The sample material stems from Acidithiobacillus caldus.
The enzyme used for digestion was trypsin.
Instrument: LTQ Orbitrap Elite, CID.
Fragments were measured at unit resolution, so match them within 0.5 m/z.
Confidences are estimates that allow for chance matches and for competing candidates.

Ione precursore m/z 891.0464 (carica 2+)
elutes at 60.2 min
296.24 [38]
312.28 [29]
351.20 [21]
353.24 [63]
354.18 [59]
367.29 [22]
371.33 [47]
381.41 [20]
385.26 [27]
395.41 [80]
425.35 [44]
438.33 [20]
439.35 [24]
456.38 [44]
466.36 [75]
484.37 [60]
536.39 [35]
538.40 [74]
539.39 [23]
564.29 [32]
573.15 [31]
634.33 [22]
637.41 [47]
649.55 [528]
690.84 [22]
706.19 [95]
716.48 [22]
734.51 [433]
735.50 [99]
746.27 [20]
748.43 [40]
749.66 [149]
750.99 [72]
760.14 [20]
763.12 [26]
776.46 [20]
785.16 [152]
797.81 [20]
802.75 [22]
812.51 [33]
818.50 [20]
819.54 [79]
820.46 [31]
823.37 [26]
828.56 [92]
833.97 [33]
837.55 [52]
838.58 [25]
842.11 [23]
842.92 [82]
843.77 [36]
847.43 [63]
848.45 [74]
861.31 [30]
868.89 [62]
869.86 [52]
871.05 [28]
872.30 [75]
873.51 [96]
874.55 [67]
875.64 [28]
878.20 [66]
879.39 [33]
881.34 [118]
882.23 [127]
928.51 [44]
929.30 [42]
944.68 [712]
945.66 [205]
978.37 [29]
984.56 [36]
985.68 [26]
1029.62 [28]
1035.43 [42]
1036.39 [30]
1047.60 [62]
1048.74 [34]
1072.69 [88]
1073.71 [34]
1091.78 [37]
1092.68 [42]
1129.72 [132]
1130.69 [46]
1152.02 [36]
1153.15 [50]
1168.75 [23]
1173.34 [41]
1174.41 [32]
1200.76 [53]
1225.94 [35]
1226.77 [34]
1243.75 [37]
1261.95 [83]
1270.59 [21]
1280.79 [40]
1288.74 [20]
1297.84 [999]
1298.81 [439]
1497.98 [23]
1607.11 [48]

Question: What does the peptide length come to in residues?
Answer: The peptide is 17 residues long.

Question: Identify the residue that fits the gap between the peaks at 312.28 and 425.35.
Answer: It works out to 113.07, which fits leucine or isoleucine (L/I) (residue mass 113.08).

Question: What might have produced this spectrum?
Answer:
  IVASLPAGQPIPVLLHR 0.99

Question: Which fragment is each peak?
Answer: {"312.28": "y(2)+", "425.35": "y(3)+", "538.40": "y(4)+", "637.41": "y(5)+", "734.51": "y(6)+", "944.68": "y(8)+", "1072.69": "y(9)+", "1129.72": "y(10)+", "1200.76": "y(11)+", "1297.84": "y(12)+", "649.55": "y(12)++", "706.19": "y(13)++", "1497.98": "y(14)+", "749.66": "y(14)++", "785.16": "y(15)++", "371.33": "b(4)+", "484.37": "b(5)+", "837.55": "b(9)+", "1047.60": "b(11)+", "1243.75": "b(13)+", "1607.11": "b(16)+", "716.48": "y(6)-H2O+", "1280.79": "y(12)-NH3+", "353.24": "b(4)-H2O+", "466.36": "b(5)-H2O+", "634.33": "b(7)-H2O+", "819.54": "b(9)-H2O+", "1029.62": "b(11)-H2O+", "456.38": "a(5)+", "882.23": "prec-H2O++", "539.39": "y(4)+ M+1", "735.50": "y(6)+ M+1", "838.58": "b(9)+ M+1", "945.66": "y(8)+ M+1", "1048.74": "b(11)+ M+1", "1073.71": "y(9)+ M+1", "1130.69": "y(10)+ M+1", "1298.81": "y(12)+ M+1"}

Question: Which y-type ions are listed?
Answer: y2, y3, y4, y5, y6, y8, y9, y10, y11, y12, y13, y14 and y15.